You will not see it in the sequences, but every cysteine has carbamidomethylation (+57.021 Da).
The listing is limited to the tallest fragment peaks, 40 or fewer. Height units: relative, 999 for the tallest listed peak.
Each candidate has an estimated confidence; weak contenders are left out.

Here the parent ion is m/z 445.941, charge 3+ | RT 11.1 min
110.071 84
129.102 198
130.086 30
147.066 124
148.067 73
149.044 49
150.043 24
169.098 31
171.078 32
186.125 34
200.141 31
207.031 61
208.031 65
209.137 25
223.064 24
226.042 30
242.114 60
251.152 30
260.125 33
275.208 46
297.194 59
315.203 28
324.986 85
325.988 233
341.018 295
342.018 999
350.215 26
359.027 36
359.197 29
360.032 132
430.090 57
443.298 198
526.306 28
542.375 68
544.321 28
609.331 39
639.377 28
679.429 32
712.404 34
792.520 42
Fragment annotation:
mz,ion
443.30,y4
129.10,y1-H2O
110.07,imm(H)
542.38,y5
275.21,y2
792.52,y7
186.13,b2
679.43,y6
169.10,b2-NH3
130.09,y1-NH3
544.32,b6
526.31,b6-H2O
639.38,b7-H2O
Best candidate: GKTSAVIHVPAKK
Est. probability: 99%
Chemical formula: C60H106N18O16
Calculated mass: 1334.8034 Da
Explained intensity: 24%
Bond coverage: 6 of 12
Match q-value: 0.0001
From protein: CUB domain-containing protein (LOC103351441, A0A5F9C668)
Organism: Oryctolagus cuniculus
Observed mass: 1334.801 Da

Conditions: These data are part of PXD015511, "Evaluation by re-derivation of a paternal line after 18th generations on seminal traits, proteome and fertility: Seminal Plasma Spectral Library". The biological source of the sample is Oryctolagus cuniculus. The sample: strain: paternal line R; material: seminal plasma; extract: 1D SDS-PAGE gel slices, in-gel trypsin digest. Proteins were cut into peptides with trypsin. Tandem mass spectra were obtained on TripleTOF 5600.